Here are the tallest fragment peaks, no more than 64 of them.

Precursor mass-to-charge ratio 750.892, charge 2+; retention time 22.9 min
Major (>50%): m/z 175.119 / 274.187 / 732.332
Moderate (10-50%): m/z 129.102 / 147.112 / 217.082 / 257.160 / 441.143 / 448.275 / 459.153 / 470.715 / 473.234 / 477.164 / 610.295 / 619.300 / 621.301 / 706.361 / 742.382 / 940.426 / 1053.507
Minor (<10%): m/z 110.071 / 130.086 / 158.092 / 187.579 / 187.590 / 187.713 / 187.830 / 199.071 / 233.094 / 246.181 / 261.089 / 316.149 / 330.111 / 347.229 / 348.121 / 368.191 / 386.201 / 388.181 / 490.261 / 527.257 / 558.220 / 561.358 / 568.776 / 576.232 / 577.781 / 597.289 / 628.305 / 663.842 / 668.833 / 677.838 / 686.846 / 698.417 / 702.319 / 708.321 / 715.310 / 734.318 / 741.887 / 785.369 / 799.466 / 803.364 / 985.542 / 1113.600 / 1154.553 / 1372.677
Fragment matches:
- 147.11: y1
- 246.18: y2
- 347.23: y3
- 448.28: y4
- 561.36: y5
- 698.42: y6
- 799.47: y7
- 985.54: y8
- 1113.60: y9
- 1372.68: y12
- 686.85: y12²⁺
- 388.18: b4
- 702.32: b6
- 803.36: b7
- 940.43: b8
- 470.72: b8²⁺
- 1053.51: b9
- 527.26: b9²⁺
- 1154.55: b10
- 577.78: b10²⁺
- 628.31: b11²⁺
- 677.84: b12²⁺
- 129.10: y1-H2O
- 130.09: y1-NH3
- 568.78: b10-H2O²⁺
- 619.30: b11-H2O²⁺
- 668.83: b12-H2O²⁺
- 741.89: precursor-H2O²⁺
- 742.38: precursor-NH3²⁺
- 110.07: imm. H
Proposed sequence: KGSDQWTHITTVK (99%)
Molecular formula: C66H105N19O21
Calculated mass: 1499.7732 Da
Explained intensity: 33%
Bond coverage: 10 of 12
Taxon: Homo sapiens
Measured neutral mass: 1499.769 Da

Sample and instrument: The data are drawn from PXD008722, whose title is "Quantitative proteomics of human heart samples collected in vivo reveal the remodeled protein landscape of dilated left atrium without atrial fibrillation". Species sampled: Homo sapiens. Experimental condition: material: right atrium biopsy; clinical group: mitral valve regurgitation; fraction: 2. Protein digestion was performed with trypsin. The peptide ions were fragmented by HCD; the mass spectrometer was Q Exactive.